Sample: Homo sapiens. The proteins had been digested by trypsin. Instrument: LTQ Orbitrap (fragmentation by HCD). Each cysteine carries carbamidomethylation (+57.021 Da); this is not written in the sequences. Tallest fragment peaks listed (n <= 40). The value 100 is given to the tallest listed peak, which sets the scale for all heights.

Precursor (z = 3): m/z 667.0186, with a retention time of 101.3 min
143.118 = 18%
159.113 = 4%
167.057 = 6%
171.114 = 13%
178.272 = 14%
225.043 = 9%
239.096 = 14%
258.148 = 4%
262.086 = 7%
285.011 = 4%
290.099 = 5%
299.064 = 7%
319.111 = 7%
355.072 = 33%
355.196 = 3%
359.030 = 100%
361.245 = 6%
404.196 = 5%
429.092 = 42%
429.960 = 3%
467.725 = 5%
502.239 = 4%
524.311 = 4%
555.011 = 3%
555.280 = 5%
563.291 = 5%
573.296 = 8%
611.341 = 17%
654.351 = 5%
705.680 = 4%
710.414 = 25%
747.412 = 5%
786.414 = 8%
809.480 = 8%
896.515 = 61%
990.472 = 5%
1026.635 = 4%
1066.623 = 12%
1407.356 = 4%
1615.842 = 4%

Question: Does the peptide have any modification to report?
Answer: Yes. Reportable: oxidation on M9.

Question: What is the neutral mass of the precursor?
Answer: M = (m/z − 1.00728) × 3 = 1998.034 Da.

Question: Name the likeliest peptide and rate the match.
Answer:
- VASSDLVNM[Oxidation]GISVVSYTLK 99%

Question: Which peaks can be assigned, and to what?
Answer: 361.245 (y3) | 524.311 (y4) | 611.341 (y5) | 710.414 (y6) | 809.480 (y7) | 896.515 (y8) | 1066.623 (y10) | 171.114 (b2) | 258.148 (b3) | 573.296 (b6) | 786.414 (b8) | 990.472 (b10) | 555.280 (b6-H2O) | 654.351 (b7-H2O) | 143.118 (a2) | 262.086 (internal NM[Oxidation]) | 290.099 (internal SSD) | 319.111 (internal NM[Oxidation]G)

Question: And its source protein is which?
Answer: Flotillin-1 (FLOT1, O75955), residues 134 to 152.

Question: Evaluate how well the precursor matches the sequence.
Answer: Theoretical m/z = 667.0187, thus error = -0.2 ppm.